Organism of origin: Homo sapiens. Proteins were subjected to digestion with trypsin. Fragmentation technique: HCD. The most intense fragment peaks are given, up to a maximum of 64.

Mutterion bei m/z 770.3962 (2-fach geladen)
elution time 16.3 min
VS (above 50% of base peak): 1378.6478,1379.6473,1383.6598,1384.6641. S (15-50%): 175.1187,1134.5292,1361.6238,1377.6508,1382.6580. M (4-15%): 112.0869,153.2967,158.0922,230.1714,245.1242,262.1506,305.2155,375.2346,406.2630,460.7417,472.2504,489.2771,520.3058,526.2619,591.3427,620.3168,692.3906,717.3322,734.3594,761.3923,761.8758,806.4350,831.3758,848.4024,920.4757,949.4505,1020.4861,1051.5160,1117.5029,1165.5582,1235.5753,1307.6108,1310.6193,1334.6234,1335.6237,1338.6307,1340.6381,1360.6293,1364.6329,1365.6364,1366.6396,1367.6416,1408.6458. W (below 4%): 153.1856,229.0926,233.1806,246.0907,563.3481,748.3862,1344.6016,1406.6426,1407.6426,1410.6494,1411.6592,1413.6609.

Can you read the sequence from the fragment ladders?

With m/z 770.3962 and charge 2+, the precursor has a neutral mass of 1538.778 Da.

We read the y series from the C-terminus, starting from water plus a proton (19.018):
y1 175.1187: +156.1009 = R
y2 262.1506: +87.0319 = S
y3 375.2346: +113.0840 = L/I
y4 489.2771: +114.0425 = N
y5 620.3168: +131.0397 = M
y6 734.3594: +114.0426 = N
y7 848.4024: +114.0430 = N
y8 949.4505: +101.0481 = T
y9 1020.4861: +71.0356 = A
y10 1134.5292: +114.0431 = N
How far from the last y ion to MH+? 405.26 = T with the terminal +304.21

b fragments, read from the N-terminus, starting with one proton (1.007):
b1 406.2630: +405.2557 = T with the terminal +304.21
b2 520.3058: +114.0428 = N
b3 591.3427: +71.0369 = A
b4 692.3906: +101.0479 = T
b5 806.4350: +114.0444 = N
b6 920.4757: +114.0407 = N
b7 1051.5160: +131.0403 = M
b8 1165.5582: +114.0422 = N
From: last b ion; to: whole peptide (MH+ - H2O); difference: 356.22 = residues left unassigned

This spectrum was matched to [TMTpro]-TNATNNMNLSR, which has a computed mass of 1538.780 Da. The steps do not tell L from I, so the letters chosen there are not shown by the ladders.

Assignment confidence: 99%
Peak labels:
y1: 175.1187
y10: 1134.5292
b6: 920.4757
b3: 591.3427
y9: 1020.4861
b4: 692.3906
b5: 806.4350
y8: 949.4505
b2: 520.3058
prec-NH3(2+): 761.8758
y4-NH3: 472.2504
y7: 848.4024
b1: 406.2630
prec-H2O(2+): 761.3923
y5: 620.3168
y6-NH3: 717.3322
y1-NH3: 158.0922
b8: 1165.5582
y6: 734.3594
y10-NH3: 1117.5029
y2: 262.1506
y4: 489.2771
y7-NH3: 831.3758
y2-NH3: 245.1242
intact tag: 305.2155
b7: 1051.5160
y3: 375.2346
Imm-R-NH3: 112.0869
a3: 563.3481